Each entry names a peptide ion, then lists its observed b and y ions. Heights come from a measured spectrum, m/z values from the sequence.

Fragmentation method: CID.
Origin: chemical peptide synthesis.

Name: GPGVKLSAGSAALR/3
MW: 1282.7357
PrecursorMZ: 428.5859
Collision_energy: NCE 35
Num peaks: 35
155.081 13 b2
175.119 12 y1
212.103 4 b3
215.642 9 y4^2+
220.137 1 b5^2+
259.158 25 y5^2+
276.679 1 b6^2+
288.203 48 y2
311.171 28 b4
320.195 3 b7^2+
323.188 5 y7^2+
355.713 18 b8^2+
359.240 100 y3
366.704 4 y8^2+
384.224 13 b9^2+
430.277 1 y4
439.266 4 b5
463.259 47 b11^2+
487.293 23 y10^2+
498.777 24 b12^2+
517.309 29 y5
536.827 10 y11^2+
552.350 8 b6
555.319 4 b13^2+
565.338 61 y12^2+
574.331 34 y6
639.382 17 b7
645.368 4 y7
710.420 36 b8
732.400 1 y8
767.441 19 b9
845.484 1 y9
854.473 6 b10
925.510 1 b11
996.547 1 b12

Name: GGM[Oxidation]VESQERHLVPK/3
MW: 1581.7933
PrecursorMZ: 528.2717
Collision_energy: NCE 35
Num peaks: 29
244.166 10 y2
262.086 12 b3
297.192 1 y5^2+
343.234 1 y3
361.154 3 b4
375.243 2 y6^2+
439.764 1 y7^2+
456.318 2 y4
490.197 65 b5
495.719 6 b9^2+
503.793 5 y8^2+
547.309 15 y9^2+
564.249 2 b10^2+
577.229 1 b6
593.377 2 y5
611.831 68 y10^2+
620.791 7 b11^2+
661.365 100 y11^2+
670.325 32 b12^2+
705.287 1 b7
718.851 4 b13^2+
734.882 10 y12^2+
749.478 1 y6
763.393 1 y13^2+
834.330 1 b8
878.521 1 y7
990.431 1 b9
1006.579 1 y8
1093.611 1 y9

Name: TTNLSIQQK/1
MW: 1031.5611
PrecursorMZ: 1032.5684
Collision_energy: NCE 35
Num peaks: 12
317.146 3 b3
403.230 46 y3
430.230 24 b4
516.314 64 y4
517.262 20 b5
603.346 100 y5
630.346 31 b6
716.430 51 y6
758.404 39 b7
830.473 73 y7
886.463 47 b8
931.521 11 y8

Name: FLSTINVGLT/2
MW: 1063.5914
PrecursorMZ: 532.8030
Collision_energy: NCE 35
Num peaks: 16
233.150 67 y2
261.160 71 b2
290.171 4 y3
348.192 8 b3
389.239 23 y4
449.239 6 b4
503.282 100 y5
562.324 61 b5
616.366 4 y6
676.366 24 b6
717.414 5 y7
775.435 15 b7
804.446 9 y8
832.456 15 b8
917.530 1 y9
945.540 63 b9

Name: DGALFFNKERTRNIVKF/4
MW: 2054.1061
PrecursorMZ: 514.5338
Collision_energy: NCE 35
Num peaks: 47
166.086 8 y1
173.056 18 b2
197.128 1 y3^2+
244.093 32 b3
293.180 1 y7^3+
294.181 3 y2
310.692 1 y5^2+
345.214 3 y8^3+
357.177 6 b4
388.228 1 y9^3+
393.250 1 y3
393.537 1 b10^3+
427.219 1 b11^3+
430.926 2 y10^3+
439.266 1 y7^2+
447.229 1 b8^2+
468.941 11 y11^3+
479.253 2 b12^3+
504.245 5 b5
506.334 21 y4
511.751 1 b9^2+
517.267 1 b13^3+
517.317 1 y8^2+
517.963 8 y12^3+
566.986 100 y13^3+
581.838 1 y9^2+
589.801 2 b10^2+
620.377 10 y5
628.360 48 y15^3+
630.683 55 b16^3+
640.325 1 b11^2+
645.886 3 y10^2+
647.367 13 y16^3+
651.314 4 b6
718.376 1 b12^2+
765.357 1 b7
775.397 1 b13^2+
776.441 16 y12^2+
776.478 16 y6
831.939 1 b14^2+
849.976 5 y13^2+
877.525 1 y7
881.473 4 b15^2+
893.452 1 b8
945.521 1 b16^2+
1022.494 1 b9
1033.626 1 y8

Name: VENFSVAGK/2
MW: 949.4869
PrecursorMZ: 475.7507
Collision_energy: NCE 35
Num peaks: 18
147.113 1 y1
204.134 4 y2
229.118 32 b2
231.140 1 y5^2+
275.171 7 y3
343.161 6 b3
361.695 2 y7^2+
374.240 3 y4
426.217 1 y8^2+
461.272 13 y5
490.230 4 b4
577.262 1 b5
608.340 13 y6
676.330 1 b6
722.383 100 y7
747.367 2 b7
804.389 1 b8
851.426 10 y8

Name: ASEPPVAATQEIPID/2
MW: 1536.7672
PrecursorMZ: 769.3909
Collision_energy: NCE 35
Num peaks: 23
247.129 1 y2
288.119 2 b3
344.182 49 y3
385.172 1 b4
457.266 10 y4
482.225 1 b5
581.293 24 b6
586.308 4 y5
652.330 19 b7
714.367 9 y6
723.367 30 b8
815.415 24 y7
824.415 11 b9
886.452 13 y8
952.473 7 b10
957.489 25 y9
1056.557 2 y10
1081.516 14 b11
1153.610 1 y11
1194.600 100 b12
1250.663 17 y12
1291.653 1 b13
1379.705 1 y13

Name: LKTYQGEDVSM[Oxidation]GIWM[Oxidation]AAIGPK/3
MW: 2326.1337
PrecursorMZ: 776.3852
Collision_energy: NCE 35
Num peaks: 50
242.186 5 b2
243.158 4 y5^2+
244.166 6 y2
301.187 29 y3
343.234 2 b3
346.192 2 b6^2+
352.194 2 y7^2+
414.271 9 y4
445.234 19 y8^2+
468.227 4 b8^2+
485.308 10 y5
506.297 2 b4
517.761 4 b9^2+
530.286 1 y10^2+
556.345 22 y6
561.277 5 b10^2+
603.804 9 y11^2+
634.356 12 b5
647.320 19 y12^2+
663.306 20 b12^2+
691.377 7 b6
696.854 19 y13^2+
703.381 31 y7
719.848 61 b13^2+
812.887 16 b14^2+
818.889 1 y15^2+
820.420 10 b7
847.400 12 y16^2+
886.405 14 b15^2+
889.460 100 y8
911.429 8 y17^2+
921.924 11 b16^2+
935.447 13 b8
957.442 19 b17^2+
992.961 6 y18^2+
1002.544 7 y9
1013.984 36 b18^2+
1034.515 40 b9
1042.495 20 b19^2+
1059.566 19 y10
1091.021 5 b20^2+
1107.532 3 y20^2+
1121.547 6 b10
1206.601 3 y11
1268.583 3 b11
1293.633 8 y12
1325.604 3 b12
1392.701 1 y13
1438.688 10 b13
1507.728 1 y14

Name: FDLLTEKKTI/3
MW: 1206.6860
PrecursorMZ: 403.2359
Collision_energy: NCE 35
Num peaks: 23
132.102 1 y1
233.150 1 y2
245.173 1 y4^2+
263.103 17 b2
309.695 1 y5^2+
360.219 5 y6^2+
361.245 1 y3
376.187 2 b3
416.761 9 y7^2+
424.232 1 b7^2+
473.303 64 y8^2+
488.279 1 b8^2+
489.271 2 b4
489.340 2 y4
530.816 100 y9^2+
538.803 3 b9^2+
590.318 1 b5
618.382 1 y5
719.361 3 b6
719.430 3 y6
832.514 1 y7
847.456 1 b7
975.551 1 b8

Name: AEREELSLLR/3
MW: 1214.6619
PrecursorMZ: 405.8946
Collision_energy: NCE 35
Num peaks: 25
175.119 7 y1
179.098 1 b3^2+
201.087 14 b2
201.147 14 y3^2+
243.619 2 b4^2+
244.663 20 y4^2+
288.203 37 y2
301.205 13 y5^2+
308.140 11 b5^2+
357.188 5 b3
364.682 57 b6^2+
365.727 4 y6^2+
401.287 32 y3
464.740 8 b8^2+
486.231 4 b4
488.319 100 y4
508.298 22 y8^2+
521.282 2 b9^2+
572.820 6 y9^2+
601.403 11 y5
615.273 23 b5
728.357 14 b6
730.446 1 y6
815.389 3 b7
928.473 1 b8

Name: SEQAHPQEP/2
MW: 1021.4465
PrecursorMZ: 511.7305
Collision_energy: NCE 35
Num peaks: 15
217.082 6 b2
245.113 4 y2
325.648 3 b6^2+
345.140 3 b3
403.693 8 y7^2+
454.199 38 b8^2+
468.215 9 y8^2+
470.225 23 y4
553.237 16 b5
607.283 8 y5
650.289 1 b6
678.321 12 y6
778.348 29 b7
806.379 16 y7
907.390 100 b8

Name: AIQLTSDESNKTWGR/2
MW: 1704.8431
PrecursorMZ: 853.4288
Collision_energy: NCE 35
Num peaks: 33
313.187 28 b3
418.220 20 y3
426.271 10 b4
489.244 2 y8^2+
519.267 47 y4
527.319 15 b5
546.757 1 y9^2+
590.273 3 y10^2+
594.299 2 b11^2+
614.351 3 b6
640.797 17 y11^2+
647.362 15 y5
697.339 37 y12^2+
729.378 8 b7
761.368 82 y13^2+
761.405 82 y6
766.373 3 b14^2+
817.910 13 y14^2+
848.437 18 y7
858.420 3 b8
945.452 3 b9
977.480 66 y8
1059.495 3 b10
1092.507 43 y9
1179.539 100 y10
1187.590 4 b11
1280.587 93 y11
1288.638 16 b12
1393.671 35 y12
1474.717 8 b13
1521.729 5 y13
1531.739 2 b14
1634.813 1 y14